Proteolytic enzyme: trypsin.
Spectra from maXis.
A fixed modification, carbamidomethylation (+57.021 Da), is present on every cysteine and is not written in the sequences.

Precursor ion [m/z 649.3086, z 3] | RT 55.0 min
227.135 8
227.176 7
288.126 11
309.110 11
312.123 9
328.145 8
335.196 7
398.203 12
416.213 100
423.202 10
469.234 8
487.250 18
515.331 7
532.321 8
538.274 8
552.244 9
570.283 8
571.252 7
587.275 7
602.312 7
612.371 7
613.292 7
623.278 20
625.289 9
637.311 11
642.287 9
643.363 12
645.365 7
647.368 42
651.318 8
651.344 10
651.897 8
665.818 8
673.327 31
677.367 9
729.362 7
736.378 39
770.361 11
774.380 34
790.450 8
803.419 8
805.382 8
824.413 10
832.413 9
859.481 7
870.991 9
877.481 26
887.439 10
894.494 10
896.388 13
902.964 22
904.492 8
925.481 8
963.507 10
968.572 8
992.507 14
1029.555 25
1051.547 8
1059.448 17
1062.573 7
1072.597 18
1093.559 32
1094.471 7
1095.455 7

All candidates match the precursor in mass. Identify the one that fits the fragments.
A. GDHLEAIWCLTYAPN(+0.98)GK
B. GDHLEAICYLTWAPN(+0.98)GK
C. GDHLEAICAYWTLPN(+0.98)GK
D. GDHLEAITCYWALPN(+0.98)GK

Choice B, GDHLEAICYLTWAPN(+0.98)GK. For the b and y ions, the match counts are 6 for A, 10 for B, 6 for C and 5 for D.

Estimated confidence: 95%
Explained peaks: 398.203 (y4-H2O); 416.213 (y4); 423.202 (b4); 487.250 (y5); 552.244 (b5); 623.278 (b6); 673.327 (y6); 774.380 (y7); 805.382 (b14-H2O++); 887.439 (y15++); 896.388 (b8); 1059.448 (b9)